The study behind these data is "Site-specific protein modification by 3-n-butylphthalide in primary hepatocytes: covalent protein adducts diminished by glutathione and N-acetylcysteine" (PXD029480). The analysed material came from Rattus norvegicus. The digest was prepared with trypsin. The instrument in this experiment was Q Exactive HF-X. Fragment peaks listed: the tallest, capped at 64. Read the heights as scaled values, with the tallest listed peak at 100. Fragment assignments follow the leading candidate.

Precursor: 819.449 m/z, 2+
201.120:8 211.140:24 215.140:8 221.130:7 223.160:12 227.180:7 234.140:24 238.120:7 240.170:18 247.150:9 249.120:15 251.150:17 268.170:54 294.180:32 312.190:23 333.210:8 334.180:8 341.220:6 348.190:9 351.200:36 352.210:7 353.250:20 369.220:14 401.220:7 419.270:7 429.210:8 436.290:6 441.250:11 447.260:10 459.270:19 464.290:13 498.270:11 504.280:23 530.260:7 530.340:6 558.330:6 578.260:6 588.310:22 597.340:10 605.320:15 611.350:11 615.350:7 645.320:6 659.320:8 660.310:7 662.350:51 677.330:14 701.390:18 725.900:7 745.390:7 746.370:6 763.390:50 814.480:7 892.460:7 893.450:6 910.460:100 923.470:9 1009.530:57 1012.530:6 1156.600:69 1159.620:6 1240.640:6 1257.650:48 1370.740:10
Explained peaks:
- y3 +VSK, 333.210
- y4 +N, 447.260
- y5 +G, 504.280
- y6 +T, 605.320
- y7 +G, 662.350
- y8 +T, 763.390
- y9 +F, 910.460
- y10 +V, 1009.530
- y11 +F, 1156.600
- y12 +T, 1257.650
- y13 +L, 1370.740
- b3 +IGP, 268.170
- y6-NH3, 588.310
- y7-NH3, 645.320
- y8-H2O, 745.390
- y8-NH3, 746.370
- y9-H2O, 892.460
- y9-NH3, 893.450
- y12-NH3, 1240.640
- b5-H2O, 464.290
- b6-H2O, 611.350
- a3, 240.170
- internal LT, 215.140
- internal PLT-H2O, 294.180
- internal PLT, 312.190
- internal TFV, 348.190
- internal PLTFV, 558.330
Matches:
* IGPLTFVFTGTGNVSK (high)
PTMs: none
Share of listed intensity explained: 62%
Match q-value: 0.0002
Organism: Rattus norvegicus
Neutral mass: 1636.883 Da
Cleavage: one end was not made by the enzyme
Order not shown by the fragments: I1-P3, V14-K16